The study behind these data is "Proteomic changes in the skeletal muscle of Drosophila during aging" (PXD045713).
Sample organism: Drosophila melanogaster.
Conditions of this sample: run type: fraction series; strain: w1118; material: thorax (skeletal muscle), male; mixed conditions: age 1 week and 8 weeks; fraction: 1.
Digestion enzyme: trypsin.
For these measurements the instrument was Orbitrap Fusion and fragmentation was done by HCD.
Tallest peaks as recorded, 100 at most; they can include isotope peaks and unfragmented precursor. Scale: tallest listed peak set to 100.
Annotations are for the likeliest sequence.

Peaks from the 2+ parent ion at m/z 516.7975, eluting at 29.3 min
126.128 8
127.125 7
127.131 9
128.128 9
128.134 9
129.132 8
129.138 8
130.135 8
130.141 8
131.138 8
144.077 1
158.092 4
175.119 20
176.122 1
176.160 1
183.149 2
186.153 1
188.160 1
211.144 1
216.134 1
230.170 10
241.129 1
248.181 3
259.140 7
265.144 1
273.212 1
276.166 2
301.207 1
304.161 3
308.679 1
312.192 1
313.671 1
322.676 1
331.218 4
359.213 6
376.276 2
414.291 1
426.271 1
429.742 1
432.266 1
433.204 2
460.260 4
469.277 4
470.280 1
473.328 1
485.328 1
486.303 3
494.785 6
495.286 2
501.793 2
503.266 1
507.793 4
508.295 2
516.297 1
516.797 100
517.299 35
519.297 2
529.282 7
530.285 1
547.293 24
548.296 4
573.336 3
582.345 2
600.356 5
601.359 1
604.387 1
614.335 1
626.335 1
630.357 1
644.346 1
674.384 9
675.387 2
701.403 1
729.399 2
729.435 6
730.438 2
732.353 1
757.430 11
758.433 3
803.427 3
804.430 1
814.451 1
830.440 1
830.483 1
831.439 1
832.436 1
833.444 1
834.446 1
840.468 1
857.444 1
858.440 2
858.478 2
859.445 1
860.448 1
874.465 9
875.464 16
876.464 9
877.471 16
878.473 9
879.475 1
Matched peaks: 175.119 -> y1 +R | 276.166 -> y2 +T | 486.303 -> y4 +PI | 573.336 -> y5 +S | 674.384 -> y6 +T | 359.213 -> b1 +(+229.16)-E | 460.260 -> b2 +T | 547.293 -> b3 +S | 644.346 -> b4 +P | 757.430 -> b5 +I | 858.478 -> b6 +T | 158.092 -> y1-NH3 | 259.140 -> y2-NH3 | 469.277 -> y4-NH3 | 529.282 -> b3-H2O | 626.335 -> b4-H2O | 840.468 -> b6-H2O | 331.218 -> a1 | 432.266 -> a2 | 519.297 -> a3 | 729.435 -> a5 | 830.483 -> a6 | 507.793 -> precursor-H2O++ | 516.797 -> precursor++ | 183.149 -> internal PI-CO | 211.144 -> internal PI | 312.192 -> internal PIT | 230.170 -> tag ion | 126.128 -> tag reporter | 127.125 -> tag reporter | 127.131 -> tag reporter | 128.128 -> tag reporter | 128.134 -> tag reporter | 129.132 -> tag reporter | 129.138 -> tag reporter | 130.135 -> tag reporter | 130.141 -> tag reporter | 131.138 -> tag reporter | 176.122 -> y1 13C | 470.280 -> y4-NH3 13C | 508.295 -> precursor-H2O++ 13C | 517.299 -> precursor++ 13C | 530.285 -> b3-H2O 13C | 548.296 -> b3 13C | 675.387 -> y6 13C | 730.438 -> a5 13C | 758.433 -> b5 13C
Peptide candidates:
1) (+229.16)-ETSPITR [0.99]
PTMs: a TMT 6/10/11-plex tag on the N-terminus
Elemental formula: C41[13C]4H78N11[15N]O15
Monoisotopic mass: 1031.5814 Da
Precursor mass error: -0.9 ppm
Intensity explained: 74%
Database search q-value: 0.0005
Taxon: Drosophila melanogaster